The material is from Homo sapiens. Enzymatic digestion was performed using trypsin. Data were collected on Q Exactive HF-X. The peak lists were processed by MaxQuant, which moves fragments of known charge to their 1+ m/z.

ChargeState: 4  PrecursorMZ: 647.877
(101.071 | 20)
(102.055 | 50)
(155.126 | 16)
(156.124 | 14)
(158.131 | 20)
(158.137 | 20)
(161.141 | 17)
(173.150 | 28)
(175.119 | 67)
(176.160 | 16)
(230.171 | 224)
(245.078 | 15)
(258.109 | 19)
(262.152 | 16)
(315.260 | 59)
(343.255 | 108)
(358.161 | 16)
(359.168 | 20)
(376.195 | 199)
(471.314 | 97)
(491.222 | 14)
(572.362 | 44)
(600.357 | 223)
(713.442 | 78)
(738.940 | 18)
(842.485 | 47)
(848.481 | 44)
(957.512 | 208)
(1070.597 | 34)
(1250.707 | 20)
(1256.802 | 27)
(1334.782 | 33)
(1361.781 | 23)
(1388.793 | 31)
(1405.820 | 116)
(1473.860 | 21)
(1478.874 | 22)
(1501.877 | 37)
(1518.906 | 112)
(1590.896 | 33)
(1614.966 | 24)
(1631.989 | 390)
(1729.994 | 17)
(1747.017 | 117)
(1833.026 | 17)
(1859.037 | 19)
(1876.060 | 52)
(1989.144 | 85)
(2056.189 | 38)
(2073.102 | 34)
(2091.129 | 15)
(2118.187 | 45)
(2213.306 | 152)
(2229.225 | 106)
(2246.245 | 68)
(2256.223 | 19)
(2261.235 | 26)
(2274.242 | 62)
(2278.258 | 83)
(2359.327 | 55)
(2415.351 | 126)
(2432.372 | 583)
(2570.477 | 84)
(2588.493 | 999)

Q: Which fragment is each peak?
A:
  175.119 y1+ +R
  262.152 y2+ +S
  376.195 y3+ +N
  491.222 y4+ +D
  848.481 y5+ +K(+229.16)
  1334.782 y7+ +K(+229.16)E
  1405.820 y8+ +A
  1518.906 y9+ +L
  1631.989 y10+ +L
  1747.017 y11+ +D
  1876.060 y12+ +E
  1989.144 y13+ +L
  2118.187 y14+ +E
  2246.245 y15+ +Q
  343.255 b1+ +(+229.16)-I
  471.314 b2+ +Q
  600.357 b3+ +E
  713.442 b4+ +L
  842.485 b5+ +E
  957.512 b6+ +D
  1070.597 b7+ +L
  2213.306 b13+
  359.168 y3-NH3+
  1388.793 y8-NH3+
  1501.877 y9-NH3+
  1614.966 y10-NH3+
  1729.994 y11-NH3+
  1859.037 y12-NH3+
  2229.225 y15-NH3+
  315.260 a1+
  572.362 a3+
  2588.493 parent+
  245.078 int ED
  258.109 int QE
  358.161 int LED
  101.071 immonium Q
  102.055 immonium E
  230.171 tag ion

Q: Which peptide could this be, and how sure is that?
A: (+229.16)-IQELEDLLAK(+229.16)EK(+229.16)DNSR (high, 99%)

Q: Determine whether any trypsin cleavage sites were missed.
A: After K10 and K12; 2 in total.

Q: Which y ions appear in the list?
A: y1, y2, y3, y4, y5, y7, y8, y9, y10, y11, y12, y13, y14 and y15.